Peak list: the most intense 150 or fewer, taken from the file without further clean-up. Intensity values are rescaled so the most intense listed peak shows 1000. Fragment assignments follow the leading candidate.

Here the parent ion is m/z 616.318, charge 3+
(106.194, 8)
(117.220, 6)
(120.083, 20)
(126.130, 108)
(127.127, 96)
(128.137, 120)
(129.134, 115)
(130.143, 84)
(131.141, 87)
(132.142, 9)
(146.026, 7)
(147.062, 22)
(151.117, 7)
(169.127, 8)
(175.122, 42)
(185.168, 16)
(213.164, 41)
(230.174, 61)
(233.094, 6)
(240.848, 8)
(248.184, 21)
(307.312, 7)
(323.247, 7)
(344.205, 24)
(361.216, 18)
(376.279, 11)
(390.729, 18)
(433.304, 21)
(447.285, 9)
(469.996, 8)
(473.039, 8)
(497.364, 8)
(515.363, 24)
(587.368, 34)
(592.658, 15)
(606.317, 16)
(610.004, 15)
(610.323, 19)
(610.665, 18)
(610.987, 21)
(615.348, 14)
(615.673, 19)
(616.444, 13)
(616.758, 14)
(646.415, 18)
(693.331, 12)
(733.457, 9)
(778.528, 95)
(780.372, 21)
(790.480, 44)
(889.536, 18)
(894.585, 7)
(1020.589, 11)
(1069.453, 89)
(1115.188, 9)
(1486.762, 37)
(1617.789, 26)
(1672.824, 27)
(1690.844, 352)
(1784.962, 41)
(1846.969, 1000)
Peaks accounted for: y1 175.12, y4 778.53, y5++ 447.29, y10 1486.76, b1 361.22, b5 780.37, b7 1069.45, y2-NH3 515.36, prec-H2O+++ 610.32, prec 1846.97, F immonium 120.08, tag ion 230.17, reporter 126.13, reporter 127.13, reporter 128.14, reporter 129.13, reporter 130.14, reporter 131.14
Putative peptide: [+229.1629]-MC[+71.0371]ASSC[+71.0371]DFVK[+229.1629]R
Match probability: 0.90
Alternatives: none in contention
Intensity explained: 67%; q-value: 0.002; Organism: Mus musculus; Observed mass: 1845.932 Da; Order not shown by the fragments: C2-S5, F8-K10

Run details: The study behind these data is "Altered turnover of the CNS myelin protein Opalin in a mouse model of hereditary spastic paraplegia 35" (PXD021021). Sampled organism(s): Mus musculus. Myelin purified from brain by sucrose gradient; acetone precipitation, DTT reduction, acrylamide alkylation, trypsin digestion, TMTsixplex labelling, OFFGEL fractionation (12 fractions), StageTip desalting; Easy-nLC C18 60 min gradient, Orbitrap Velos HCD top10. Sample conditions: material: brain myelin; mixed conditions: wild type and FA2H knockout at 6, 13 and 17 months. The digest was prepared with trypsin. These spectra were measured on LTQ Orbitrap Velos. The peak lists were processed by MaxQuant, which moves fragments of known charge to their 1+ m/z.